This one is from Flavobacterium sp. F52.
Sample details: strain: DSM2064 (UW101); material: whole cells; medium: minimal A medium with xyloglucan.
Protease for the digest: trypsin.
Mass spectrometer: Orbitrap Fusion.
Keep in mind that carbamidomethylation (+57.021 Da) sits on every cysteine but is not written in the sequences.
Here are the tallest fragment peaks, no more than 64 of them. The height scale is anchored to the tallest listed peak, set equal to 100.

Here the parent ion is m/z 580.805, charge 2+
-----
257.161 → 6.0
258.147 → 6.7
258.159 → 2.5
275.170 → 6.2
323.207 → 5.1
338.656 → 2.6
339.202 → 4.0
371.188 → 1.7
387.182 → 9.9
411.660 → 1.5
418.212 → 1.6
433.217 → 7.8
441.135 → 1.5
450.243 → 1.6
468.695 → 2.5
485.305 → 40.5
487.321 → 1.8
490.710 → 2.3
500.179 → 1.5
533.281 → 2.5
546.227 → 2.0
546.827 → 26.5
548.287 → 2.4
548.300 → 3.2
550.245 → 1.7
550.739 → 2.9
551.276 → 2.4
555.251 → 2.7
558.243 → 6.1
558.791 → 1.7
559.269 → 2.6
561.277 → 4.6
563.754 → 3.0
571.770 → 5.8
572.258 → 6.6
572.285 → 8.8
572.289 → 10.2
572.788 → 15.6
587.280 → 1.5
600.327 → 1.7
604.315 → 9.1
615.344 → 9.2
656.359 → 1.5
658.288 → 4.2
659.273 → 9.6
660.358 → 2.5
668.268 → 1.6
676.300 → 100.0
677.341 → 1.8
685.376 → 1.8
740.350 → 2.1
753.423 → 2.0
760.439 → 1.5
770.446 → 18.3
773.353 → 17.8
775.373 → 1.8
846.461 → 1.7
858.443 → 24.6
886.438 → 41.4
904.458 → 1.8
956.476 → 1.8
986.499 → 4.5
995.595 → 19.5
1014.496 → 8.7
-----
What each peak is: y2 = 275.170, y4 = 485.305, y5 = 600.327, b3 = 433.217, b4 = 561.277, b5 = 676.300, b5++ = 338.656, b6 = 773.353, b6++ = 387.182, b7 = 886.438, b8 = 1014.496, y2-H2O = 257.161, y2-NH3 = 258.147, y8-H2O = 986.499, b5-H2O = 658.288, b5-NH3 = 659.273, a4 = 533.281, a7 = 858.443, parent-NH3++ = 572.289, int. PIQ = 339.202
Putative peptide: RFEQDPIQK (prob. 99%)
Modified residues: none
Elemental formula: C51H81N15O16
Monoisotopic mass: 1159.5986 Da
Bonds covered: 6 of 8
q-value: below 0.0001
Stretches of unproven order: R1-E3